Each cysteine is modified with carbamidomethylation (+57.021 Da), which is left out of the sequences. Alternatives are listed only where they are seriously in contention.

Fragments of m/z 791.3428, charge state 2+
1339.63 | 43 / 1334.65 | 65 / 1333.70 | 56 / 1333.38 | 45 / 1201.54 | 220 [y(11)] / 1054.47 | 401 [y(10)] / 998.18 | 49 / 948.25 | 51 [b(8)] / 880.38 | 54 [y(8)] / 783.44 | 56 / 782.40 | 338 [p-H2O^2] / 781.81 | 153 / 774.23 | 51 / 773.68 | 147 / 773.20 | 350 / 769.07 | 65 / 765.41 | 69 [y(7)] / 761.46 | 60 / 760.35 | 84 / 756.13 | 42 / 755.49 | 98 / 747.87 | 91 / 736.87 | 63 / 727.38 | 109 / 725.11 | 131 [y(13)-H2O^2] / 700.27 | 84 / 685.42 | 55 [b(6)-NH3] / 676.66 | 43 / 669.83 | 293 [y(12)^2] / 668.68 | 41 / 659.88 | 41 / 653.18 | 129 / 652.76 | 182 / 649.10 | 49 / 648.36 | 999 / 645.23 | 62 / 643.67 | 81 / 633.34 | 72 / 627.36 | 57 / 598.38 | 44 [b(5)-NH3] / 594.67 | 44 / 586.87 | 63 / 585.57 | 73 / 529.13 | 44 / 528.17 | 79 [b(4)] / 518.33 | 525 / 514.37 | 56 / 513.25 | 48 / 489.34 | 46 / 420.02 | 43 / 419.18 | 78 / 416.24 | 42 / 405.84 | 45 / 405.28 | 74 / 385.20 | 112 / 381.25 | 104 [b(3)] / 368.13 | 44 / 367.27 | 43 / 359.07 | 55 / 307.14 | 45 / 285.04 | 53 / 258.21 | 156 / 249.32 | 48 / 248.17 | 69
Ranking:
1) DQHFSSDMTSEAVK (0.99)
Mods: none
Chemical formula: C65H100N18O26S
Theoretical neutral mass: 1580.6777 Da
Explained intensity: 26%
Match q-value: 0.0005
Organism: Prymnesium parvum
Neutral mass: 1580.671 Da

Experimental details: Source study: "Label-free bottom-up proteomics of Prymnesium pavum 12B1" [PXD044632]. Taxonomy: Prymnesium parvum. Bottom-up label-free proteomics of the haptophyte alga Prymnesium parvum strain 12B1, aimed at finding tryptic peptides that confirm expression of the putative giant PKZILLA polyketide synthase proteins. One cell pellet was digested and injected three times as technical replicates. Experimental condition: strain: 12B1; material: lyophilized cell pellet; extract: tryptic peptides (urea/SDS lysate). Proteolysis: trypsin. Acquired on Orbitrap Fusion with CID. Fragment masses are of low resolution, good to about 0.5 m/z.